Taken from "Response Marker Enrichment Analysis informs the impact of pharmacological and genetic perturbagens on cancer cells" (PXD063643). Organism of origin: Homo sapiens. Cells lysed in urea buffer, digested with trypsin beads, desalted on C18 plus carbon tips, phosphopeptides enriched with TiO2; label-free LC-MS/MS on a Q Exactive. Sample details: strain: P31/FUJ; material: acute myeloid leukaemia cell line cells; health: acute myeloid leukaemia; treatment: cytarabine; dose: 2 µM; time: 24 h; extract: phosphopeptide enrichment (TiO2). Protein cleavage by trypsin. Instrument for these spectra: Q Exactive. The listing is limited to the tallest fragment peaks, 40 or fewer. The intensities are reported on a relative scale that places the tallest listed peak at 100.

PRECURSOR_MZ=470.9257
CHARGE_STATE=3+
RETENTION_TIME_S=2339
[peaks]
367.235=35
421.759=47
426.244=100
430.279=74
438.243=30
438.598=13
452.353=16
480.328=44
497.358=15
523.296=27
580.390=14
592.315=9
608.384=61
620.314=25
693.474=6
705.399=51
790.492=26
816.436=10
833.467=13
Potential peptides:
1. RPILQLS[Phospho]PPGPR (prob. 90%)
PTMs: phosphorylation on S7 | Formula: C60H104N19O18P | Precursor error: +0.6 ppm | Share of listed intensity explained: 56% | Backbone bonds with an ion: 4 of 11 | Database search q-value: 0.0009 | From protein: Formin-binding protein 4 (FNBP4, Q8N3X1) | Protein positions: 12-23 | Precursor neutral mass: 1409.755 Da | Order not shown by the fragments: R1-L4, L6-S7, P9-R12
Annotation: y4 426.24, y5 523.30, b4 480.33, b5 608.38, y6-H3PO4 592.32, y7-H3PO4 705.40, y8-H3PO4 833.47, b7-H3PO4 790.49, a5 580.39